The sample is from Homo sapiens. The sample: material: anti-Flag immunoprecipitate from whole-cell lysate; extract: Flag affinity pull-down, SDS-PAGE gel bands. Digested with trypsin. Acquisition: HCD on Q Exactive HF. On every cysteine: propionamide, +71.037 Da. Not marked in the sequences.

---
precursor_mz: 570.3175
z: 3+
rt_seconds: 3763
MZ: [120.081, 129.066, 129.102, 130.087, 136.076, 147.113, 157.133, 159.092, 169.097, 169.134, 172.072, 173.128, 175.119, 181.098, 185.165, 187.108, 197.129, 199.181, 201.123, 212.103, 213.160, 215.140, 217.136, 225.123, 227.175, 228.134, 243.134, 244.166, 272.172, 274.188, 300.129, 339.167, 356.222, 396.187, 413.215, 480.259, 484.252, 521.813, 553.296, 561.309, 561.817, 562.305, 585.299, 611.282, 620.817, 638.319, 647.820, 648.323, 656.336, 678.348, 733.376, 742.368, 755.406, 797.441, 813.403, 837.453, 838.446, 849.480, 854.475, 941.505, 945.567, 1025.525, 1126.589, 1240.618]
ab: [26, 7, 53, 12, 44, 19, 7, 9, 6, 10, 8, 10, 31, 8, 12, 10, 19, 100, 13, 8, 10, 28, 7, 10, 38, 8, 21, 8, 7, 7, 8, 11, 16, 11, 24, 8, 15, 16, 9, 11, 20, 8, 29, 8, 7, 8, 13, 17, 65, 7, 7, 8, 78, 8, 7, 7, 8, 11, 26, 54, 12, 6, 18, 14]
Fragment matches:
y1-H2O	129.102
y1-NH3	130.087
y1	147.113
SV-H2O internal	169.097
NG internal	172.072
SV internal	187.108
a2	199.181
IE-CO internal	215.140
IE-H2O internal	225.123
b2	227.175
IN internal	228.134
IE internal	243.134
NGQ internal	300.129
b3	356.222
y3-NH3	396.187
y3	413.215
y4	484.252
y5	585.299
y12++	620.817
y6	656.336
y14-NH3++	733.376
y7	755.406
b8-H2O	837.453
y8	854.475
y9	941.505
y11	1126.589
Call: IIEINGQSVVATAHEK
Reliability: 99%
Calculated mass: 1707.9155 Da; Cleavages seen: 12 of 15; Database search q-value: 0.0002; From protein: Amyloid-beta A4 precursor protein-binding family A member 2 (APBA2, Q99767); Protein positions: 700-715; Organism: Homo sapiens; Observed mass: 1707.931 Da; Order taken from the database: G6-Q7, H14-E15